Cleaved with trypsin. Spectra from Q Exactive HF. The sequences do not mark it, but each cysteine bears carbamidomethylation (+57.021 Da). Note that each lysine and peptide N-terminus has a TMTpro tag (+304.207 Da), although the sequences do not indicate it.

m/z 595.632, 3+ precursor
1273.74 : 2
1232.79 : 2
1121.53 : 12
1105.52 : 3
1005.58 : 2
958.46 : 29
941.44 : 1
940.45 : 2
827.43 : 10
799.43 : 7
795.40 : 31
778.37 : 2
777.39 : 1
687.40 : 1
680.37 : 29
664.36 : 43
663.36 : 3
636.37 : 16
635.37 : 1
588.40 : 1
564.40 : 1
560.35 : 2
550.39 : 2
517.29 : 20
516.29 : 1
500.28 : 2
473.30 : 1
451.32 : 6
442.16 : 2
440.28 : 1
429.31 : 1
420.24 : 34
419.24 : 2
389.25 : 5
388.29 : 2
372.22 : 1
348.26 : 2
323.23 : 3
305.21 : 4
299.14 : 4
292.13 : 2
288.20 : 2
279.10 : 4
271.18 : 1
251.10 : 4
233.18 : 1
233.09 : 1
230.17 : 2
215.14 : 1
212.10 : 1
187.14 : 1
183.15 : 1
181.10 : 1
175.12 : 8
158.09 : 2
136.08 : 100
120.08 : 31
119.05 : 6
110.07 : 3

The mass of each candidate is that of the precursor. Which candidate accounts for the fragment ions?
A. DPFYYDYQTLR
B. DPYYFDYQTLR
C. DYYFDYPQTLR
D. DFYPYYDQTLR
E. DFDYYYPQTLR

Answer: A
Totals of matched b and y ions: 12 for A, 8 for B, 4 for C, 7 for D and 4 for E.

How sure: firm
Ions assigned:
- imm(F), 120.08
- imm(Y), 136.08
- y1-NH3, 158.09
- y1, 175.12
- int(TL-CO), 187.14
- int(TL), 215.14
- int(YD-CO), 251.10
- y2-NH3, 271.18
- int(YD), 279.10
- y2, 288.20
- int(YQ), 292.13
- tag ion, 305.21
- y3-NH3, 372.22
- y3, 389.25
- b1, 420.24
- int(YYD), 442.16
- y4-NH3, 500.28
- b2, 517.29
- a3, 636.37
- b3, 664.36
- y5, 680.37
- y6-H2O, 777.39
- y6-NH3, 778.37
- y6, 795.40
- a4, 799.43
- b4, 827.43
- y7-H2O, 940.45
- y7-NH3, 941.44
- y7, 958.46
- b6, 1105.52
- y8, 1121.53